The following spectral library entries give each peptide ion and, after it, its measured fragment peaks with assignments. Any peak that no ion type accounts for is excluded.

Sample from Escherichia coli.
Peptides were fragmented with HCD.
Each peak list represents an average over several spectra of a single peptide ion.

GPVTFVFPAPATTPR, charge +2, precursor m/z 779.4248
810.448 -> 1000 (y8)
957.518 -> 769 (y9)
120.081 -> 676 (Imm-F)
175.119 -> 550 (y1)
272.172 -> 429 (y2)
155.082 -> 418 (b2)
1056.587 -> 394 (y10)
169.134 -> 388 (PV-CO internal)
1203.655 -> 255 (y11)
197.129 -> 225 (PV internal)
127.087 -> 219 (a2)
201.124 -> 217 (VT internal)
249.123 -> 185 (TF internal)
254.150 -> 184 (b3)
337.187 -> 176 (b4-H2O)
183.114 -> 154 (VT-H2O internal)
280.166 -> 151 (PVT-H2O internal)
226.155 -> 146 (a3)
642.360 -> 142 (y6)
221.128 -> 142 (TF-CO internal)
484.256 -> 134 (b5-H2O)
583.325 -> 129 (b6-H2O)
173.129 -> 112 (VT-CO internal)
355.199 -> 111 (b4)
298.177 -> 103 (PVT internal)
158.092 -> 89 (y1-NH3)
Match confidence: 99%

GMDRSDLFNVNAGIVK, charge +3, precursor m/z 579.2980
120.081 -> 1000 (Imm-F)
662.255 -> 481 (b6)
775.338 -> 390 (b7)
601.366 -> 359 (y6)
129.102 -> 189 (y1-H2O)
814.477 -> 182 (y8)
246.181 -> 177 (y2)
147.113 -> 171 (y1)
700.435 -> 167 (y7)
1036.450 -> 155 (b9)
487.323 -> 152 (y5)
922.407 -> 138 (b8)
243.109 -> 136 (NAG internal)
416.287 -> 108 (y4)
356.193 -> 100 (NAGI internal)
186.087 -> 99 (NA internal)
130.086 -> 98 (y1-NH3)
262.119 -> 87 (FN internal)
201.123 -> 81 (DL-CO internal)
797.451 -> 57 (y8-NH3)
894.414 -> 53 (a8)
242.150 -> 51 (AGI internal)
584.339 -> 51 (y6-NH3)
474.194 -> 48 (DRSD internal)
161.074 -> 46 (a2)
171.113 -> 43 (GI internal)
143.118 -> 43 (GI-CO internal)
229.118 -> 42 (DL internal)
747.344 -> 38 (a7)
228.171 -> 36 (y2-H2O)
158.092 -> 30 (NA-CO internal)
Match confidence: 99%

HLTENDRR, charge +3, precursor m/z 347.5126
110.071 -> 1000 (Imm-H)
175.119 -> 334 (y1)
166.113 -> 164 (y2(2+))
452.235 -> 163 (y7(2+))
223.155 -> 132 (a2)
395.693 -> 126 (y6(2+))
251.150 -> 109 (b2)
112.087 -> 76 (Imm-R-NH3)
158.092 -> 73 (y1-NH3)
280.649 -> 61 (y4(2+))
345.168 -> 40 (y5(2+))
102.055 -> 38 (Imm-E)
672.305 -> 37 (y5-NH3)
331.222 -> 36 (y2)
543.262 -> 35 (y4-NH3)
223.626 -> 34 (y3(2+))
773.353 -> 32 (y6-NH3)
314.193 -> 32 (y2-NH3)
Match confidence: 99%

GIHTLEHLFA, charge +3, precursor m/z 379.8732
110.071 -> 1000 (Imm-H)
120.081 -> 954 (Imm-F)
651.347 -> 403 (b6)
394.706 -> 199 (b7(2+))
143.118 -> 197 (a2)
308.172 -> 181 (b3)
409.220 -> 155 (b4)
788.405 -> 128 (b7)
633.336 -> 117 (b6-H2O)
267.109 -> 104 (EH internal)
522.305 -> 97 (b5)
290.162 -> 93 (b3-H2O)
504.293 -> 87 (b5-H2O)
760.411 -> 84 (a7)
239.114 -> 83 (HT internal)
249.098 -> 68 (EH-H2O internal)
237.124 -> 59 (y2)
623.353 -> 55 (a6)
221.105 -> 51 (HT-H2O internal)
789.418 -> 44 (b7 M+1)
391.207 -> 43 (b4-H2O)
385.702 -> 39 (b7-H2O(2+))
770.395 -> 39 (b7-H2O)
494.312 -> 34 (a5)
171.113 -> 27 (b2)
616.312 -> 26 (y5)
Match confidence: 99%

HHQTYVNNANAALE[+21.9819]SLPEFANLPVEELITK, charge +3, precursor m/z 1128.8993
275.125 -> 1000 (b2)
110.071 -> 606 (Imm-H)
248.160 -> 497 (y2)
625.787 -> 410 (b11(2+))
385.173 -> 395 (b3-H2O)
533.246 -> 261 (b9(2+))
455.213 -> 246 (PVEE internal)
147.113 -> 240 (y1)
247.130 -> 214 (a2)
129.102 -> 198 (y1-H2O)
497.728 -> 194 (b8(2+))
590.268 -> 193 (b10(2+))
766.362 -> 183 (b6)
227.102 -> 166 (PE internal)
326.171 -> 166 (PVE internal)
266.125 -> 155 (HQ internal)
928.542 -> 155 (y8)
361.245 -> 154 (y3)
169.133 -> 150 (PV-CO internal)
667.295 -> 147 (b5)
403.184 -> 145 (b3)
661.305 -> 128 (b12(2+))
581.757 -> 123 (b10-NH3(2+))
130.086 -> 122 (y1-NH3)
197.129 -> 122 (PV internal)
120.081 -> 119 (Imm-F)
880.407 -> 117 (b7)
559.250 -> 115 (PEFAN internal)
617.274 -> 109 (b11-NH3(2+))
243.134 -> 103 (EL internal)
1172.541 -> 97 (b21(2+))
474.328 -> 95 (y4)
230.150 -> 95 (y2-H2O)
639.297 -> 90 (a5)
1321.614 -> 90 (b12)
374.171 -> 90 (PEF internal)
504.234 -> 88 (b4)
173.128 -> 87 (SL-CO internal)
201.124 -> 83 (SL internal)
199.108 -> 81 (PE-CO internal)
215.139 -> 77 (IT internal)
603.370 -> 76 (y5)
793.361 -> 72 (b14(2+))
836.877 -> 71 (b15(2+))
486.219 -> 70 (b4-H2O)
372.178 -> 67 (EEL internal)
994.458 -> 66 (b8)
893.423 -> 66 (b16(2+))
Match confidence: 99%